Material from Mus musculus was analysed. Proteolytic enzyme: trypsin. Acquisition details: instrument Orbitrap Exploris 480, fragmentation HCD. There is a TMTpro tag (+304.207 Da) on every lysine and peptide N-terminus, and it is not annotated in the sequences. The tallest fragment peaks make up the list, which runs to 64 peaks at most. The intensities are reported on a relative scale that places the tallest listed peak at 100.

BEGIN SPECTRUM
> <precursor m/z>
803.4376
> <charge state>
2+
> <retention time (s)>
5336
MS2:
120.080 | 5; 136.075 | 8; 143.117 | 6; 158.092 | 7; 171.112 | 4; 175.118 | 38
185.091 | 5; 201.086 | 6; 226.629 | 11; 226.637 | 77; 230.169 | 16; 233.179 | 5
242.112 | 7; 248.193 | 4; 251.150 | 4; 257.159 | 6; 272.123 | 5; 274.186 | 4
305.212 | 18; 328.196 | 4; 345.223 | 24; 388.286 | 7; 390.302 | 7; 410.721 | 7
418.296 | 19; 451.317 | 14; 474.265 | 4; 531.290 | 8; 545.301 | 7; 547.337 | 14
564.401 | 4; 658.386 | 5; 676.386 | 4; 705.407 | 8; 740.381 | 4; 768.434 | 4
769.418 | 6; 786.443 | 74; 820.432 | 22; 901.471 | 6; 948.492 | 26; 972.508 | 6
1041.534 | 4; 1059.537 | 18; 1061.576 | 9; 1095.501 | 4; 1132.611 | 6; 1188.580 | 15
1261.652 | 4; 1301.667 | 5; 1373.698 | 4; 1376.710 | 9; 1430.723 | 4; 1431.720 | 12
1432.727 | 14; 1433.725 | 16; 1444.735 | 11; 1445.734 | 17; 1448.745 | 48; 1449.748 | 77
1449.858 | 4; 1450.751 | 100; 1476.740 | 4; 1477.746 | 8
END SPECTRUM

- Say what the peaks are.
  y1 +R: 175.118
y2 +V: 274.186
y3 +A: 345.223
y4 +E: 474.265
y5 +A: 545.301
y6 +L: 658.386
y7 +Q: 786.443
y8 +D: 901.471
y9 +A: 972.508
y10 +S: 1059.537
y11 +E: 1188.580
b1 +L: 418.296
b2 +E: 547.337
b4 +SA: 705.407
b5 +D: 820.432
b6 +Q: 948.492
b7 +L: 1061.576
b8 +A: 1132.611
b9 +E: 1261.652
y1-NH3: 158.092
y2-NH3: 257.159
y3-NH3: 328.196
y7-H2O: 768.434
y7-NH3: 769.418
y10-H2O: 1041.534
a1: 390.302
AEA internal: 272.123
intact tag: 305.212

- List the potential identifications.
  {"LESADQLAEAVR": 0.99}